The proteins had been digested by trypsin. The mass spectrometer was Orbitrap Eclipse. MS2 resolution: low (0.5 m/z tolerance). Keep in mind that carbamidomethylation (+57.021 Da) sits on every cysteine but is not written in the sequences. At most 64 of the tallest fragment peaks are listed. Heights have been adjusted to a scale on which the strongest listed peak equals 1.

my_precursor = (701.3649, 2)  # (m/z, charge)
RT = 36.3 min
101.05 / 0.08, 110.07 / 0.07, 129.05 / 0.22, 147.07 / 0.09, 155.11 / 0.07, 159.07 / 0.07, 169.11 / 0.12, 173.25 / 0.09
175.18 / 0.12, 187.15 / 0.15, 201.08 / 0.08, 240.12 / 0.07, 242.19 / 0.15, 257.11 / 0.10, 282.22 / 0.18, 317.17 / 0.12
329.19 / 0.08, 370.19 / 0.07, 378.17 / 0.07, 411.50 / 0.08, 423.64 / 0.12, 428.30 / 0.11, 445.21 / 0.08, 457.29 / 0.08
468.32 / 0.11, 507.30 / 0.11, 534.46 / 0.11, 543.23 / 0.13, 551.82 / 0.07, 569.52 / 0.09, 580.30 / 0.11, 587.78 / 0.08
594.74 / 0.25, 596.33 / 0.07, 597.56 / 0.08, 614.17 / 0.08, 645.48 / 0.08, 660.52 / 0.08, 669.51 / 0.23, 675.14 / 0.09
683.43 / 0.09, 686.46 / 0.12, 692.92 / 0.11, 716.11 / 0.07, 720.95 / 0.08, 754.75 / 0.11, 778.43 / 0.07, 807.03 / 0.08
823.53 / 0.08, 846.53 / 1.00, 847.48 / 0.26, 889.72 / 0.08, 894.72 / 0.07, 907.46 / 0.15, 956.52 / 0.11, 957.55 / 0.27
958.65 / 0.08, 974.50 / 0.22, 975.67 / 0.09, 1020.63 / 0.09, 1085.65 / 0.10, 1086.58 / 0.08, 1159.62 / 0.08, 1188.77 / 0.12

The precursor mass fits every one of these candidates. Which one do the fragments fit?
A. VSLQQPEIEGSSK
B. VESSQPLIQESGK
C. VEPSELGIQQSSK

A fits best.

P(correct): 99%
Ions assigned: 129.05: y(1)-H2O, 147.07: y(1), 159.07: a(2), 169.11: b(2)-H2O, 187.15: b(2), 282.22: b(3)-H2O, 378.17: y(4), 428.30: b(4), 507.30: y(5), 551.82: y(10)++, 846.53: y(8), 847.48: y(8) iso1, 956.52: y(9)-H2O, 974.50: y(9), 975.67: y(9) iso1